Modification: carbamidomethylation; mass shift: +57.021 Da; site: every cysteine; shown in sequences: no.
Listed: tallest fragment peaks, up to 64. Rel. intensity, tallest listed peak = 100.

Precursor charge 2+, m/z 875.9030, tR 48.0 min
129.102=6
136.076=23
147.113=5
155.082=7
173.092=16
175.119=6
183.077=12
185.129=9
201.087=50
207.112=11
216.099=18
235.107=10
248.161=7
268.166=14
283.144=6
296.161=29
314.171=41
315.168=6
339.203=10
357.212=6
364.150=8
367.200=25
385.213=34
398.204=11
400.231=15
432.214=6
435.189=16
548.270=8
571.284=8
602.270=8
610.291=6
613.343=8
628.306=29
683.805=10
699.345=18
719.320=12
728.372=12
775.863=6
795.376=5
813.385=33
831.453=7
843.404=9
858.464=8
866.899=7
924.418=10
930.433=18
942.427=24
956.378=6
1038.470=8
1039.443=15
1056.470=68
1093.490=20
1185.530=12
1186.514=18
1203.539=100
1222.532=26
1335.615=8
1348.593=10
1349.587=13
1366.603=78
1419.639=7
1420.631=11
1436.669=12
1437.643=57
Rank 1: EAIAYFNENAGGEHTK 99%
Modifications: none; Molecular formula: C76H111N21O27; Calculated monoisotopic mass: 1749.7958 Da; Backbone bonds with an ion: 13 of 15; Source protein: Subtilase family protein (PBR_1378, D8DSX6); Position in protein: 350-365; Measured neutral mass: 1749.791 Da
Ion assignments: y1-H2O 129.10 | imm(Y) 136.08 | y1 147.11 | a2 173.09 | b2-H2O 183.08 | int(AI) 185.13 | b2 201.09 | int(AY-CO) 207.11 | int(AY) 235.11 | y2 248.16 | b3-H2O 296.16 | b3 314.17 | a4 357.21 | b4-H2O 367.20 | b4 385.21 | b5 548.27 | y5 571.28 | y11²⁺ 602.27 | y6-H2O 610.29 | y6 628.31 | y12²⁺ 683.81 | y7 699.35 | y13²⁺ 719.32 | y14²⁺ 775.86 | y8-H2O 795.38 | y8 813.39 | prec-H2O²⁺ 866.90 | y9-H2O 924.42 | y9 942.43 | y10-H2O 1038.47 | y10-NH3 1039.44 | y10 1056.47 | y11-H2O 1185.53 | y11-NH3 1186.51 | y11 1203.54 | b13-H2O 1348.59 | b13-H2O isotope 1349.59 | b13 1366.60 | y13-H2O 1419.64 | y13-H2O isotope 1420.63 | y13 1437.64
Probable co-eluting peptide: SQVTIEYSDDNVPQR (2+, m/z 875.92): y1 175.12 | b2 216.10 | b3 315.17 | y3 400.23 | y5 613.34 | y6 728.37 | y8 930.43 | y9 1093.49 | y10 1222.53 | y11 1335.62 | y12 1436.67

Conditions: Source species: Segatella baroniae B14. Conditions of this sample: strain: B14; material: cells; medium: M2-B. The enzyme used for digestion was trypsin. Fragment spectra were generated by HCD and measured on Q Exactive HF.